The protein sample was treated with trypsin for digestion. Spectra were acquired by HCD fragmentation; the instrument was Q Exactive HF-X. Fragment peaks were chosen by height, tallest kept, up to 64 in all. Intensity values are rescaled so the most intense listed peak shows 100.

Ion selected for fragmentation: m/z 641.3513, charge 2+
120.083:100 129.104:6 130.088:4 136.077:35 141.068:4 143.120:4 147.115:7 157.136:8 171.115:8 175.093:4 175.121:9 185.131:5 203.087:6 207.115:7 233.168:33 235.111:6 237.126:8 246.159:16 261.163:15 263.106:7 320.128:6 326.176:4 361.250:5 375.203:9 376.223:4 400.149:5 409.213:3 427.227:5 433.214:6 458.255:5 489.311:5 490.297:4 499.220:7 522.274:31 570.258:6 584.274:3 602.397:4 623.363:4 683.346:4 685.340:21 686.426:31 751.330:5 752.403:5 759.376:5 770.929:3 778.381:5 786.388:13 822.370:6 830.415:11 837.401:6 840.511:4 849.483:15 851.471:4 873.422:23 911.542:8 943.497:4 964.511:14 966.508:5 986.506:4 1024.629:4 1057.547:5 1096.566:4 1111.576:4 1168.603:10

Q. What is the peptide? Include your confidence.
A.
- LGFDYPVETIK (prob. 0.99)

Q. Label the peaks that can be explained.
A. [(120.083, "Imm-F"), (129.104, "y1-H2O"), (130.088, "y1-NH3"), (136.077, "Imm-Y"), (143.120, "a2"), (147.115, "y1"), (171.115, "b2"), (320.128, "internal-GFD"), (326.176, "internal-PVE"), (361.250, "y3"), (427.227, "internal-PVET"), (433.214, "b4"), (490.297, "y4"), (849.483, "y7"), (964.511, "y8"), (1111.576, "y9"), (1168.603, "y10")]
Probable co-eluting peptide: FSM(+15.99)TSAQEIATHILGTAK/3 at m/z 641.34, with b2 235.111, y4 376.223, y5 489.311, y6 602.397, y8 840.511, y9 911.542, y10 1024.629